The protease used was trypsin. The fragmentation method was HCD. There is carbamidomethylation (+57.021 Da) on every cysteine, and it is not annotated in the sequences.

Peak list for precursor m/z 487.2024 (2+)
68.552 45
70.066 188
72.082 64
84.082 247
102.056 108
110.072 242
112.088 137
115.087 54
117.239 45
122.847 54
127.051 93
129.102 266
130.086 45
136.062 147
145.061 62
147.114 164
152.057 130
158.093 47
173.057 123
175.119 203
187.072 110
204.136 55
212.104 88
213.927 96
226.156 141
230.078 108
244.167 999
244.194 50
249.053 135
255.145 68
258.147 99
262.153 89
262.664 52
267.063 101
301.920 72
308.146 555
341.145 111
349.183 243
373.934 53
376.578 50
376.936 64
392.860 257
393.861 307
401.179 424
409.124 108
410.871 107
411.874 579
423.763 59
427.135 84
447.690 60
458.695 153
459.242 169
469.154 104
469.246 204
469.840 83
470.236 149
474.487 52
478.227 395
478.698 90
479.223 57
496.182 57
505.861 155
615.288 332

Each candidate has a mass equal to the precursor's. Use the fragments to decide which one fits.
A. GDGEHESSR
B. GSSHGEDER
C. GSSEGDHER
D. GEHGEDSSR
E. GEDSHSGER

A (GDGEHESSR). Compare the matched b and y ions: 11 for A, 3 for B, 3 for C, 5 for D and 3 for E.

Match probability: 99%
Fragment assignments: 175.119: y1 | 262.153: y2 | 349.183: y3 | 478.227: y4 | 615.288: y5 | 308.146: y5++ | 401.179: y7++ | 458.695: y8++ | 173.057: b2 | 230.078: b3 | 496.182: b5 | 158.093: y1-NH3 | 145.061: a2 | 478.698: precursor-NH3++ | 102.056: E immonium | 110.072: H immonium | 112.088: R-NH3 immonium